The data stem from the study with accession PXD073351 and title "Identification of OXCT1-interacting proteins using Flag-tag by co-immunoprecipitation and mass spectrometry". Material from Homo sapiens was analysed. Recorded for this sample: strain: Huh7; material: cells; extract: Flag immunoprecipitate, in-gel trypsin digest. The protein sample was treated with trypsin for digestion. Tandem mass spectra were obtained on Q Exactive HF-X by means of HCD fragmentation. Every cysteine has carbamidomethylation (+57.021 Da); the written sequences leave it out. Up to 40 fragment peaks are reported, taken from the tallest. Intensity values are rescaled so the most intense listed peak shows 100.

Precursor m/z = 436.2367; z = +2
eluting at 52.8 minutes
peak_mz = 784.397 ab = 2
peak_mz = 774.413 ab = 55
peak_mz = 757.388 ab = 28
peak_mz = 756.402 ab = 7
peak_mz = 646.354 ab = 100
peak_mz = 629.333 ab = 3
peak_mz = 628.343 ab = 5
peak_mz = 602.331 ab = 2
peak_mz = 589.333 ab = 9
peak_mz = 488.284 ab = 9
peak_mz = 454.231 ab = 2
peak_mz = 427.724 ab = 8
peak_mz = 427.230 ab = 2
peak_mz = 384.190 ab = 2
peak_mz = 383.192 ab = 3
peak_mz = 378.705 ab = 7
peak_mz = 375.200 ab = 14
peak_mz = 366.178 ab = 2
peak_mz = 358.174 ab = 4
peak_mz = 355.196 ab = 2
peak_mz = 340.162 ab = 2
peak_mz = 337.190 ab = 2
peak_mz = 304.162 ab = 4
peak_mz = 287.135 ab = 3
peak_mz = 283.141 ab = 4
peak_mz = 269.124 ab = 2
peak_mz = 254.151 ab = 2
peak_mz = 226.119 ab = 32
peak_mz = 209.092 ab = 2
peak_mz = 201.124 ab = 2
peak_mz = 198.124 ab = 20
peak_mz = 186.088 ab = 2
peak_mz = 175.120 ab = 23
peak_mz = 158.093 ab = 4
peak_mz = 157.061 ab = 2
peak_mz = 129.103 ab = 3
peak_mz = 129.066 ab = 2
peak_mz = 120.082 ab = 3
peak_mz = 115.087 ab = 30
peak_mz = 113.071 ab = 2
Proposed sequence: PQGTLAER
Estimated confidence: 0.99
Also possible: none
Modified residues: none | Molecular formula: C36H62N12O13 | Matched intensity: 84% | Termini: one end was not made by the enzyme
Ions assigned:
peak_mz = 784.397 ab = 2 annotation = n/a
peak_mz = 774.413 ab = 55 annotation = y7
peak_mz = 757.388 ab = 28 annotation = y7-NH3
peak_mz = 756.402 ab = 7 annotation = y7-H2O
peak_mz = 646.354 ab = 100 annotation = y6
peak_mz = 629.333 ab = 3 annotation = y6-NH3
peak_mz = 628.343 ab = 5 annotation = y6-H2O
peak_mz = 602.331 ab = 2 annotation = n/a
peak_mz = 589.333 ab = 9 annotation = y5
peak_mz = 488.284 ab = 9 annotation = y4
peak_mz = 454.231 ab = 2 annotation = n/a
peak_mz = 427.724 ab = 8 annotation = prec-NH3(2+)
peak_mz = 427.230 ab = 2 annotation = prec-H2O(2+)
peak_mz = 384.190 ab = 2 annotation = b4
peak_mz = 383.192 ab = 3 annotation = n/a
peak_mz = 378.705 ab = 7 annotation = y7-H2O(2+)
peak_mz = 375.200 ab = 14 annotation = y3
peak_mz = 366.178 ab = 2 annotation = b4-H2O
peak_mz = 358.174 ab = 4 annotation = y3-NH3
peak_mz = 355.196 ab = 2 annotation = n/a
peak_mz = 340.162 ab = 2 annotation = n/a
peak_mz = 337.190 ab = 2 annotation = n/a
peak_mz = 304.162 ab = 4 annotation = y2
peak_mz = 287.135 ab = 3 annotation = y2-NH3
peak_mz = 283.141 ab = 4 annotation = b3
peak_mz = 269.124 ab = 2 annotation = n/a
peak_mz = 254.151 ab = 2 annotation = n/a
peak_mz = 226.119 ab = 32 annotation = b2
peak_mz = 209.092 ab = 2 annotation = b2-NH3
peak_mz = 201.124 ab = 2 annotation = n/a
peak_mz = 198.124 ab = 20 annotation = a2
peak_mz = 186.088 ab = 2 annotation = internal QG
peak_mz = 175.120 ab = 23 annotation = y1
peak_mz = 158.093 ab = 4 annotation = y1-NH3
peak_mz = 157.061 ab = 2 annotation = n/a
peak_mz = 129.103 ab = 3 annotation = n/a
peak_mz = 129.066 ab = 2 annotation = n/a
peak_mz = 120.082 ab = 3 annotation = n/a
peak_mz = 115.087 ab = 30 annotation = n/a
peak_mz = 113.071 ab = 2 annotation = n/a